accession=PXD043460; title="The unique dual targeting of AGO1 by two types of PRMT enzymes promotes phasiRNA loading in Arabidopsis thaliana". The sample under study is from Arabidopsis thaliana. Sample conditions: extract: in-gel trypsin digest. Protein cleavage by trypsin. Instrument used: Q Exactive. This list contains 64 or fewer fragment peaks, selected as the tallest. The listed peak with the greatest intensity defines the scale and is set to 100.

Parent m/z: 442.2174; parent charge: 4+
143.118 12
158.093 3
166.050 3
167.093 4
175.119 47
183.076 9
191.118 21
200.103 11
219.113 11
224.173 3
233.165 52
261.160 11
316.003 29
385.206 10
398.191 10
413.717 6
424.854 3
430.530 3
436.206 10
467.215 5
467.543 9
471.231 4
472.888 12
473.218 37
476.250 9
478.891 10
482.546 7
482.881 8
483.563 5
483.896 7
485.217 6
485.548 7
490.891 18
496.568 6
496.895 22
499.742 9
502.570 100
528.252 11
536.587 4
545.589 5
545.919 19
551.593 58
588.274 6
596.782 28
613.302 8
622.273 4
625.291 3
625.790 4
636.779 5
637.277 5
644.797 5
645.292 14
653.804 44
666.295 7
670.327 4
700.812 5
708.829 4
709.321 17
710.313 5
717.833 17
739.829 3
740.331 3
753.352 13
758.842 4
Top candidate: LFAQNHNDRH(+57.02)SVDR
Est. probability: 0.35
Other contenders: LFAQNHND(+57.02)RHSVDR (0.25); LFAQNHNDRHSVD(+57.02)R (0.05); something else (0.35)
The peaks do not settle the modification site.
Marked peaks, taking the likeliest candidate:
- 175.119: y1
- 476.250: y4
- 670.327: y5
- 413.717: y6 2+
- 471.231: y7 2+
- 528.252: y8 2+
- 596.782: y9 2+
- 398.191: y9 3+
- 653.804: y10 2+
- 436.206: y10 3+
- 717.833: y11 2+
- 478.891: y11 3+
- 753.352: y12 2+
- 502.570: y12 3+
- 551.593: y13 3+
- 261.160: b2
- 158.093: y1-NH3
- 588.274: y9-NH3 2+
- 644.797: y10-H2O 2+
- 645.292: y10-NH3 2+
- 708.829: y11-H2O 2+
- 709.321: y11-NH3 2+
- 233.165: a2
- 191.118: internal FA-CO
- 200.103: internal AQ
- 219.113: internal FA